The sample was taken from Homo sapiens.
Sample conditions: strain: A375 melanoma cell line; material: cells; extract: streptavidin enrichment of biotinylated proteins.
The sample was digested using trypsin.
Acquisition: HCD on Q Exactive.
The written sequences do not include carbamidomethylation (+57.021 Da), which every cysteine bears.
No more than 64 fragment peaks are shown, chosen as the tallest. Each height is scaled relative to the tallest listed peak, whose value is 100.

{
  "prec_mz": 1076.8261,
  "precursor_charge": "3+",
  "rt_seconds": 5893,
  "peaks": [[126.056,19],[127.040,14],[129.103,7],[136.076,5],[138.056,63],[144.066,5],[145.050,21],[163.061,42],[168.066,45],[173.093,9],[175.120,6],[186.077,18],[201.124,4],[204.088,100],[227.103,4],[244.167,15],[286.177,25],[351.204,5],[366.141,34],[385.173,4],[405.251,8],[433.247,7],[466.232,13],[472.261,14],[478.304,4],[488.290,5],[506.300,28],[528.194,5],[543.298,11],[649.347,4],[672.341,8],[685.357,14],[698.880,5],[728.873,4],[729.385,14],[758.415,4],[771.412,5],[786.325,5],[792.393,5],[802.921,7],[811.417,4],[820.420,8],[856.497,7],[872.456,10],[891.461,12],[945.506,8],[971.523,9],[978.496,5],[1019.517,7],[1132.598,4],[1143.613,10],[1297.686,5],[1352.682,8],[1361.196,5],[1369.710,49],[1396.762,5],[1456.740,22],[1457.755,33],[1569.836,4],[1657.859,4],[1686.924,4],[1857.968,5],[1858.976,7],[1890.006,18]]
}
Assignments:
| m/z | ion |
|---|---|
| 138.056 | HexNAc fragment oxonium |
| 144.066 | HexNAc fragment oxonium |
| 168.066 | HexNAc-2H2O oxonium |
| 173.093 | b2 |
| 175.120 | y1 |
| 186.077 | HexNAc-H2O oxonium |
| 201.124 | internal SL |
| 204.088 | HexNAc oxonium |
| 286.177 | b3 |
| 366.141 | HexHexNAc oxonium |
| 405.251 | a4 |
| 433.247 | b4 |
| 528.194 | Hex2HexNAc oxonium |
| 758.415 | b7 |
| 945.506 | Y1++ |
| 1686.924 | Y0 |
| 1890.006 | Y1 |
Proposed sequence: TALFPDLLAQGN(HexNAc2Hex7)ASLR via the M+1 peak [0.90]
Calculated mass: 3226.4386 Da
Matched intensity: 42%
Cleavages seen: 5 of 15
Measured neutral mass: 3227.456 Da (M+1 peak)